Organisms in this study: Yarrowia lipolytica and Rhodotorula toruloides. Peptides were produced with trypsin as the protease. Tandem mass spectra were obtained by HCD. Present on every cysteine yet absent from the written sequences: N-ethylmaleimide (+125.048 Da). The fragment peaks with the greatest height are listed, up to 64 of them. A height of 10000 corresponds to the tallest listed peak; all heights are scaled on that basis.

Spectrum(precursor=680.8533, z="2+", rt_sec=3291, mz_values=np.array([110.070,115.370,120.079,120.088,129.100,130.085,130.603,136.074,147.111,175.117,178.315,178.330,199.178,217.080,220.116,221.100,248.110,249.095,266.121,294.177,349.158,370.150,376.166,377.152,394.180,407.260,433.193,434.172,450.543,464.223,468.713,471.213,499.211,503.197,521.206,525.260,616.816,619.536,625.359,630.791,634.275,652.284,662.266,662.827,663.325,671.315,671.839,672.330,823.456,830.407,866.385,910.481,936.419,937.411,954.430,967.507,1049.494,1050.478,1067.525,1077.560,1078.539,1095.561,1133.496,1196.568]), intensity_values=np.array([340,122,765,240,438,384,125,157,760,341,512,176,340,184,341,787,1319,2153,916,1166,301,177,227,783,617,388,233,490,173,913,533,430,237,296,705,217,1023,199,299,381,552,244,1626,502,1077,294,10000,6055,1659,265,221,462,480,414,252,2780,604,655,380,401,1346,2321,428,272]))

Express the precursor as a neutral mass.
1359.692 Da = 2 × (m/z − 1.00728).

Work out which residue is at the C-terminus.
Lysine, K.

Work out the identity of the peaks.
147.111: y1+ +K, 294.177: y2+ +F, 407.260: y3+ +L, 625.359: y5+ +FA, 823.456: y7+ +PT, 910.481: y8+ +S, 967.507: y9+ +G, 1095.561: y10+ +Q, 616.816: y11++ +H, 266.121: b2+ +QH, 394.180: b3+ +Q, 954.430: b9+, 129.100: y1-H2O+, 130.085: y1-NH3+, 1077.560: y10-H2O+, 1078.539: y10-NH3+, 248.110: b2-H2O+, 249.095: b2-NH3+, 376.166: b3-H2O+, 377.152: b3-NH3+, 433.193: b4-H2O+, 434.172: b4-NH3+, 521.206: b5-NH3+, 936.419: b9-H2O+, 937.411: b9-NH3+, 468.713: b9-H2O++, 1049.494: b10-H2O+, 1050.478: b10-NH3+, 525.260: b10-H2O++, 1196.568: b11-H2O+, 671.839: precursor-H2O++, 672.330: precursor-NH3++, 110.070: immonium H, 120.079: immonium F

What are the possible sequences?
QHQGSPTFALFK - 0.99

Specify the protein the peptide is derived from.
DNA polymerase (FGENESH: predicted gene_1.226, A0A0K3C7E2, Rhodotorula toruloides), residues 695 to 706; it is shared, with other genes numbering 2.

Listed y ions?
y1, y2, y3, y5, y7, y8, y9, y10 and y11.